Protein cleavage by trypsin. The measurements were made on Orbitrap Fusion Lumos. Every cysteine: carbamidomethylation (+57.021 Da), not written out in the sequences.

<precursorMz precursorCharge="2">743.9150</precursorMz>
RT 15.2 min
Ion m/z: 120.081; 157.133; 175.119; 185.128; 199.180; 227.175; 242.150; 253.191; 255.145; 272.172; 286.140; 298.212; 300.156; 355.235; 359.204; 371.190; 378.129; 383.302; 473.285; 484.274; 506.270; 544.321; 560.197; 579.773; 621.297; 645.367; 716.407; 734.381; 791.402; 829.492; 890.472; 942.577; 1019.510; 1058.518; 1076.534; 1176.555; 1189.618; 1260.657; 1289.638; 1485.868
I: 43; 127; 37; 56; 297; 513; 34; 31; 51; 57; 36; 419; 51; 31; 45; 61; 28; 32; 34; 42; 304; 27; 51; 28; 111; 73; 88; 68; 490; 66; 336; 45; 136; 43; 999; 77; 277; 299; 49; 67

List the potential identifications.
LLAIGEVGLDFSPR
Conf.: near certain

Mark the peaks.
[(1076.534, "y10"), (227.175, "b2"), (791.402, "y7"), (298.212, "b3"), (890.472, "y8"), (506.270, "y4"), (1260.657, "y12"), (199.180, "a2"), (1189.618, "y11"), (1019.510, "y9"), (157.133, "internal LA-CO"), (621.297, "y5"), (734.381, "y6"), (371.190, "internal AIGE"), (272.172, "y2"), (185.128, "internal LA"), (255.145, "y2-NH3"), (300.156, "internal IGE"), (359.204, "y3"), (1058.518, "y10-H2O"), (120.081, "imm(F)"), (175.119, "y1"), (286.140, "internal GEV"), (242.150, "internal AIG"), (355.235, "internal LAIG")]

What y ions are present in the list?
y1, y2, y3, y4, y5, y6, y7, y8, y9, y10, y11 and y12.

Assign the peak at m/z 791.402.
m/z 791.402 = y7; the last 7 residues (GLDFSPR), charge 1+.